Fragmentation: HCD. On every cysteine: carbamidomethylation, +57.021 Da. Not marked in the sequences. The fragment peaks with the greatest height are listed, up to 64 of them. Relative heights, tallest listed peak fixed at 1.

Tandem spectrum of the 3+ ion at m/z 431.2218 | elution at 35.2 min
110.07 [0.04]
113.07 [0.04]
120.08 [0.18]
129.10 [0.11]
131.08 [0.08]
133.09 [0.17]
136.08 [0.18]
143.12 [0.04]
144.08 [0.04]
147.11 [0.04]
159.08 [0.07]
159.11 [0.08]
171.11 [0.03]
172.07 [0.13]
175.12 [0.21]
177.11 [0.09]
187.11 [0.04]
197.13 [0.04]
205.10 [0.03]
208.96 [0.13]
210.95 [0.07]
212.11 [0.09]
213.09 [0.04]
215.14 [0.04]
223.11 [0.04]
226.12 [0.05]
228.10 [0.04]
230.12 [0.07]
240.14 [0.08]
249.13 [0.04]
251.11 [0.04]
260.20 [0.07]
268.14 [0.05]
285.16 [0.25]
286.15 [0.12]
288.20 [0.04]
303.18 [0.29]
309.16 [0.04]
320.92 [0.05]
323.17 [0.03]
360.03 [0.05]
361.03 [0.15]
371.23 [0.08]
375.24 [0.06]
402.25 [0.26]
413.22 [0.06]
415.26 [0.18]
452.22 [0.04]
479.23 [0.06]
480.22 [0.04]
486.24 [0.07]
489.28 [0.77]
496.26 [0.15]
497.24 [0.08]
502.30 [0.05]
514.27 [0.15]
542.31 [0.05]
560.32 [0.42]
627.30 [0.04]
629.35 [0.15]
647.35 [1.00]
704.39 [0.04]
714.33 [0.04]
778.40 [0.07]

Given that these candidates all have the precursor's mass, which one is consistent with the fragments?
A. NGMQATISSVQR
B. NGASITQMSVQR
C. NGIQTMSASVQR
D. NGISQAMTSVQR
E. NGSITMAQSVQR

Candidate C, NGIQTMSASVQR.

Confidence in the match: very high, 99%
Peak labels:
  175.12 y1
  303.18 y2
  402.25 y3
  489.28 y4
  560.32 y5
  647.35 y6
  778.40 y7
  172.07 b2
  285.16 b3
  413.22 b4
  514.27 b5
  286.15 y2-NH3
  542.31 y5-H2O
  629.35 y6-H2O
  496.26 b5-H2O
  497.24 b5-NH3
  627.30 b6-H2O
  714.33 b7-H2O
  144.08 a2
  131.08 int(SA-CO)
  143.12 int(GI-CO)
  159.08 int(SA)
  159.11 int(SV-CO)
  171.11 int(GI)
  187.11 int(SV)
  212.11 int(QT-H2O)
  230.12 int(QT)